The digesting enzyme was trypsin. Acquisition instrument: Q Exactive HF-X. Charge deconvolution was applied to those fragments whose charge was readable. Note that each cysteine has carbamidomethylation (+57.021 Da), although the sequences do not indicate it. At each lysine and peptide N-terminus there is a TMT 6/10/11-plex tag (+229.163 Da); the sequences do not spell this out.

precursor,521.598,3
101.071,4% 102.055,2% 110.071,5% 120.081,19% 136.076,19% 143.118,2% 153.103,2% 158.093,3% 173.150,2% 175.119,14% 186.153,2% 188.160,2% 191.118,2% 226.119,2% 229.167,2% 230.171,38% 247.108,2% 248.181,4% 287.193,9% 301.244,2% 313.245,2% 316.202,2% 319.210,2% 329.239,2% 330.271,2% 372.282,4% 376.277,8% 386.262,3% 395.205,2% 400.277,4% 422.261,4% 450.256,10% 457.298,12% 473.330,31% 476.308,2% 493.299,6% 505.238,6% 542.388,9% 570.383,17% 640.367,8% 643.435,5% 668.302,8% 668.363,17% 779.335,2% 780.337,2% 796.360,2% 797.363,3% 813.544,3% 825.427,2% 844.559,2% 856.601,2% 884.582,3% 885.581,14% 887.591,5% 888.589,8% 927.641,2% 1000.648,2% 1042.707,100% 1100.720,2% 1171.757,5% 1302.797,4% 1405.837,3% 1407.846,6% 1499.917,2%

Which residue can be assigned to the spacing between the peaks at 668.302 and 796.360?
The residue matching the gap of 128.058 is glutamine (Q), residue mass 128.059.

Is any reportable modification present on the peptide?
Negative.

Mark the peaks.
175.119,y(1)
505.238,y(4)
668.302,y(5)
796.360,y(6)
287.193,b(1)
450.256,b(2)
668.363,b(4)
158.093,y(1)-17
779.335,y(6)-17
422.261,a(2)
493.299,a(3)
640.367,a(4)
101.071,Imm-Q
102.055,Imm-E
120.081,Imm-F
136.076,Imm-Y
230.171,cleaved tag

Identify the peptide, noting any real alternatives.
GYAFVQYSNER
Confidence: 0.99